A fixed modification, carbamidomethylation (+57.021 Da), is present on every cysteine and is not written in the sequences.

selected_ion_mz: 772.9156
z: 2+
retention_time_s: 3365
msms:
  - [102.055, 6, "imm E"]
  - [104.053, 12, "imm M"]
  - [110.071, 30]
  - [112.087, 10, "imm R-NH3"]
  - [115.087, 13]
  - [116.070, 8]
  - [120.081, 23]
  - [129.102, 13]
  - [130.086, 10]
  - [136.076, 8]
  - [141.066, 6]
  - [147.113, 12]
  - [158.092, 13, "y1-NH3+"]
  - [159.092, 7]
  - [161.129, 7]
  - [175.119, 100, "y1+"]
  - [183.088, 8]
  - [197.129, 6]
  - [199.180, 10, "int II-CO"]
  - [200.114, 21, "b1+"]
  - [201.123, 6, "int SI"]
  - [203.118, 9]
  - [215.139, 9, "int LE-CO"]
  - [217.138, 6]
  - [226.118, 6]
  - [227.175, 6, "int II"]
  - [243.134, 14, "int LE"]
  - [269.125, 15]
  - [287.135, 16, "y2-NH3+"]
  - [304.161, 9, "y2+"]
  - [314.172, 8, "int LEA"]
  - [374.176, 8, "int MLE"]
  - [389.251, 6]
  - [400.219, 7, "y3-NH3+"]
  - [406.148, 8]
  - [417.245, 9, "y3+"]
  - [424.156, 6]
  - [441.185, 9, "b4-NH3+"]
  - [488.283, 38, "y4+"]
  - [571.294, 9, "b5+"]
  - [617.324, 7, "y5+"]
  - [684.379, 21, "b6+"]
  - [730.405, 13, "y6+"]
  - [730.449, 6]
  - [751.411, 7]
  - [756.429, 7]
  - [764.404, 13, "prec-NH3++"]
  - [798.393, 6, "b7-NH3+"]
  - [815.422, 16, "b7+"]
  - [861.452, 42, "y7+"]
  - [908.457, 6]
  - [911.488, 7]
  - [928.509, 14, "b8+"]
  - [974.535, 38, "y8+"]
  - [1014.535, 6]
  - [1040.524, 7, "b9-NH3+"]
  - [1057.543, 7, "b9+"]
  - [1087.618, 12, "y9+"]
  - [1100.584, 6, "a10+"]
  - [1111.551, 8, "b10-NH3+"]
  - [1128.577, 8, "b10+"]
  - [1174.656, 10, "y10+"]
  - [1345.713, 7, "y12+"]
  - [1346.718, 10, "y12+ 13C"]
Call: [Carbamyl]-RGNSIIMLEALER
Probability: 0.99
Molecular formula: C64H113N21O21S
Mass error: +1.7 ppm
Share of listed intensity explained: 69%
Residues whose order the peaks leave open: G2-N3

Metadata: The sample was obtained from Homo sapiens. Sample details: clinical group: histologically normal; time: adult; material: CD4+ T cells; extract: basic reversed-phase peptide fractionation; method: basic reversed-phase fractionation, LTQ Orbitrap Velos; fraction: 19. The data were collected using HCD fragmentation.